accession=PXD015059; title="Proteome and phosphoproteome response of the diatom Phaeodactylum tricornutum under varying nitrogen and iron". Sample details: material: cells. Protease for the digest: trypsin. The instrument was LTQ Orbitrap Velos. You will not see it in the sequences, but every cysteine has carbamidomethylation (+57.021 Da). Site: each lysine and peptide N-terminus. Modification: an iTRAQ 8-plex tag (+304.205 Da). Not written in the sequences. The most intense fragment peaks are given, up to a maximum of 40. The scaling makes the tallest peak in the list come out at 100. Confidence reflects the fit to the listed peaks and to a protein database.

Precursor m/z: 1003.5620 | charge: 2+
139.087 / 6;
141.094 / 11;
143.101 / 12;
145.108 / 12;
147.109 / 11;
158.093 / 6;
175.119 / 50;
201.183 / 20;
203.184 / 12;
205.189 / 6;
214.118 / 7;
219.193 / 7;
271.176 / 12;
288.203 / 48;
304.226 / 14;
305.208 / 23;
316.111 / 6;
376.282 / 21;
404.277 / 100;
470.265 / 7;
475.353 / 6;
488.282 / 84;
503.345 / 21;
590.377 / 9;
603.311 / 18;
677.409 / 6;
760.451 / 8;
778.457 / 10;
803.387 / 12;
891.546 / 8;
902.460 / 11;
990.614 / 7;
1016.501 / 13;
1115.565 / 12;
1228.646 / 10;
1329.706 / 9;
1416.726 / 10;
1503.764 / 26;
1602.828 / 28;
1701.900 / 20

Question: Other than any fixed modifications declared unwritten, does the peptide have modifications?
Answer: No modification to report.

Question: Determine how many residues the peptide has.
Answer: 16 amino acid residues.

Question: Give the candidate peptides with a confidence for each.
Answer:
* VVSSTLVNVAEDAELR (prob. 99%)

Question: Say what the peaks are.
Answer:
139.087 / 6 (unassigned);
141.094 / 11 (unassigned);
143.101 / 12 (unassigned);
145.108 / 12 (unassigned);
147.109 / 11 (unassigned);
158.093 / 6 (y1-NH3);
175.119 / 50 (y1);
201.183 / 20 (unassigned);
203.184 / 12 (unassigned);
205.189 / 6 (unassigned);
214.118 / 7 (VN internal);
219.193 / 7 (unassigned);
271.176 / 12 (y2-NH3);
288.203 / 48 (y2);
304.226 / 14 (unassigned);
305.208 / 23 (unassigned);
316.111 / 6 (AED internal);
376.282 / 21 (a1);
404.277 / 100 (b1);
470.265 / 7 (y4-H2O);
475.353 / 6 (a2);
488.282 / 84 (y4);
503.345 / 21 (b2);
590.377 / 9 (b3);
603.311 / 18 (y5);
677.409 / 6 (b4);
760.451 / 8 (b5-H2O);
778.457 / 10 (b5);
803.387 / 12 (y7);
891.546 / 8 (b6);
902.460 / 11 (y8);
990.614 / 7 (b7);
1016.501 / 13 (y9);
1115.565 / 12 (y10);
1228.646 / 10 (y11);
1329.706 / 9 (y12);
1416.726 / 10 (y13);
1503.764 / 26 (y14);
1602.828 / 28 (y15);
1701.900 / 20 (b14-NH3)